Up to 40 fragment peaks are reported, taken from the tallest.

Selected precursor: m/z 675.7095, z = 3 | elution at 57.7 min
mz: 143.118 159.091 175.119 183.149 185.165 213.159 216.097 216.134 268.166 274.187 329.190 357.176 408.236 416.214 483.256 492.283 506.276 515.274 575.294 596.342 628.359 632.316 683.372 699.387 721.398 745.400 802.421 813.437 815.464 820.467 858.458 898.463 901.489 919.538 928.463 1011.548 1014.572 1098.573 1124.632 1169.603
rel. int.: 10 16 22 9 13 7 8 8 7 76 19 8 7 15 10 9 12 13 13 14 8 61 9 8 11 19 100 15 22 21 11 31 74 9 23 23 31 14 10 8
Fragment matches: 159.09 Imm-W | 175.12 y1 | 185.17 LV-CO internal | 213.16 LV internal | 216.10 TN internal | 216.13 b2 | 268.17 PGL internal | 274.19 y2 | 416.21 b4 | 483.26 PGLTN internal | 506.28 b10^2 | 575.29 y4 | 596.34 PGLTNI internal | 632.32 y5 | 683.37 b7 | 745.40 y6 | 802.42 y7 | 898.46 b9 | 901.49 y8 | 1011.55 b10 | 1014.57 y9 | 1124.63 b11
Proposed peptide: SKEAPGLTNILVGLGWDVR (high, 99%)
Modifications: none
Elemental formula: C91H149N25O27
Calculated mass: 2024.1055 Da
Share of listed intensity explained: 72%
Backbone bonds with an ion: 12 of 18
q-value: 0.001
Protein: Tellurium resistance protein terE (terE, Q0RDE6)
Residues: 14-32
Organism: Frankia alni
Peptide ends: one end was not made by the enzyme
Order not shown by the fragments: S1-K2, E3-A4, P5-L7, T8-N9, W16-D17

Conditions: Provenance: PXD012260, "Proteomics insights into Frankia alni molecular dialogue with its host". Sample organism: Frankia alni ACN14a. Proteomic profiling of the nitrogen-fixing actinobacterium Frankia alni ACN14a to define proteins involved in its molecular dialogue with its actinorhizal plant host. Sample details: strain: ACN14a. Protein cleavage by trypsin. The mass spectrometer was Q Exactive.